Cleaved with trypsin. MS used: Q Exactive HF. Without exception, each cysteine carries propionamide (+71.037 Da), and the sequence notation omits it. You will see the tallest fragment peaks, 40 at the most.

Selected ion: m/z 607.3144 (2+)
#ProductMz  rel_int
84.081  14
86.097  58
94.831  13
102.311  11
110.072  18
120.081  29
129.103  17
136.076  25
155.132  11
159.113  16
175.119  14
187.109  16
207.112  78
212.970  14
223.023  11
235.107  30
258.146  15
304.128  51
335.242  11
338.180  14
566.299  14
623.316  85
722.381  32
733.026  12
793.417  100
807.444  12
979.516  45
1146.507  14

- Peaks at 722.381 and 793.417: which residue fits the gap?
  Gap 71.036: alanine (A), residue mass 71.037.

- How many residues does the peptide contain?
  Its length is 11 residues.

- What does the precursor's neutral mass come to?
  Take the m/z, subtract 1.00728, multiply what remains by 2, and you get 1212.614 Da.

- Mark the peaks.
  175.119 y1 +R
338.180 y2 +Y
623.316 y5 +GVE
722.381 y6 +V
793.417 y7 +A
979.516 y9 +SV
235.107 b2 +SF
304.128 b3-H2O
207.112 a2
159.113 internal SV-CO
187.109 internal SV
258.146 internal SVA
120.081 imm. F
136.076 imm. Y

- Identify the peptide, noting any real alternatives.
  SFSVAVGVEYR [secure]

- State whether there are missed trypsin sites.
  It has none.

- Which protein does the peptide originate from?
  17beta-estradiol 17-dehydrogenase (LOC508455, Q2KIL9), residues 225 to 235; it is shared, with other genes numbering 1.